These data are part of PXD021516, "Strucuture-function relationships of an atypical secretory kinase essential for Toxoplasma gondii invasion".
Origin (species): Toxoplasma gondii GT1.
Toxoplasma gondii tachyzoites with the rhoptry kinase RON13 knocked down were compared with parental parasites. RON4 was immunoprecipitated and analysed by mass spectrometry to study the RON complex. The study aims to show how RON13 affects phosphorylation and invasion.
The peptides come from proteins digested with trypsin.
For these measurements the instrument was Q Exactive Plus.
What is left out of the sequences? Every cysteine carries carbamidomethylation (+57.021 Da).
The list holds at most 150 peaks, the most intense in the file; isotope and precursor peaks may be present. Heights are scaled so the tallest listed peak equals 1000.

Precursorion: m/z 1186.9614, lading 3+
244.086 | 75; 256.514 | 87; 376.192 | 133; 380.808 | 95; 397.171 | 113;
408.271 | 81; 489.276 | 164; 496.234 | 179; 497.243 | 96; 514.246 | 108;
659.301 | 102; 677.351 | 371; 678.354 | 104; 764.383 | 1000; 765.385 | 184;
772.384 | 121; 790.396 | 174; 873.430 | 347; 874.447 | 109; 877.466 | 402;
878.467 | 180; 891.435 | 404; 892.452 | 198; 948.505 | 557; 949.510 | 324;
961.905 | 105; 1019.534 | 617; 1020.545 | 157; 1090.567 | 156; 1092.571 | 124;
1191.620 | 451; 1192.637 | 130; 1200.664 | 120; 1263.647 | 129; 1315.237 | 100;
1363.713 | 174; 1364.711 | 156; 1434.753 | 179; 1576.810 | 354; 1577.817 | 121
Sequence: DTPTVYLTPLVLGAAQDQVAAATATAAAISSTLNSR
Est. probability: 0.90
Modifications: none
Monoisotopic mass: 3557.8577 Da
Explained intensity: 85%
Bonds covered: 16 of 35
Source protein: Splicing factor U2AF subunit (TGGT1_234520, A0A125YRC0)
Observed mass: 3557.862 Da
Residues the ladder does not order: D1-V5, Y6-L7, P9-V11, L12-V19, T23-A24, S31-T32, N34-R36
Fragment matches: 764.383 [y7] | 1019.534 [y10] | 948.505 [y9] | 1191.620 [y12] | 891.435 [b8] | 877.466 [y8] | 677.351 [y6] | 1576.810 [y17] | 873.430 [b8-H2O] | 949.510 [y9 M+1] | 765.385 [y7 M+1] | 878.467 [y8 M+1] | 496.234 [b5-H2O] | 1434.753 [y15] | 790.396 [b7] | 1363.713 [y14] | 489.276 [y4] | 1020.545 [y10 M+1] | 1090.567 [y11] | 1364.711 [y14 M+1] | 376.192 [y3] | 1577.817 [y17 M+1] | 772.384 [b7-H2O] | 1200.664 [b11] | 397.171 [b4-H2O] | 514.246 [b5] | 678.354 [y6 M+1] | 659.301 [b6-H2O]